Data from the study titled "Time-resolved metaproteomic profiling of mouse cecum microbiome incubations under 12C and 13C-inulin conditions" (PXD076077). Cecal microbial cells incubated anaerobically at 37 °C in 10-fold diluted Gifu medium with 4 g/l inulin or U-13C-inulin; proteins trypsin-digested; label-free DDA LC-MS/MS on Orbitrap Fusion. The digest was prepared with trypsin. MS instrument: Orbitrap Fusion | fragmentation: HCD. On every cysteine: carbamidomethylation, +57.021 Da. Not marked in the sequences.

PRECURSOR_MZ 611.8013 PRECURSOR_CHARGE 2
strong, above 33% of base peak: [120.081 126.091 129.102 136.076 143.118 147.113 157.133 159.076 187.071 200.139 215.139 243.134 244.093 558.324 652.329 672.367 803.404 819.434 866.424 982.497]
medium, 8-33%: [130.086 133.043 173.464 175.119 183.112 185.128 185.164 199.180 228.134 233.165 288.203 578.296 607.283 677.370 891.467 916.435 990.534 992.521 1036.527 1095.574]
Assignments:
| m/z | ion |
|---|---|
| 147.113 | y1+ |
| 652.329 | y5+ |
| 866.424 | y7+ |
| 1036.527 | y9+ |
| 187.071 | b2+ |
| 244.093 | b3+ |
| 129.102 | y1-H2O+ |
| 130.086 | y1-NH3+ |
| 159.076 | a2+ |
| 136.076 | immonium Y |
Suggested sequence: DAGLDVYDQVK, 99%
Formula: C53H83N13O20 | Theoretical neutral mass: 1221.5877 Da | Error: +0.3 ppm | Precursor neutral mass: 1221.588 Da | Stretches of unproven order: D1-A2, D5-V6, Y7-V10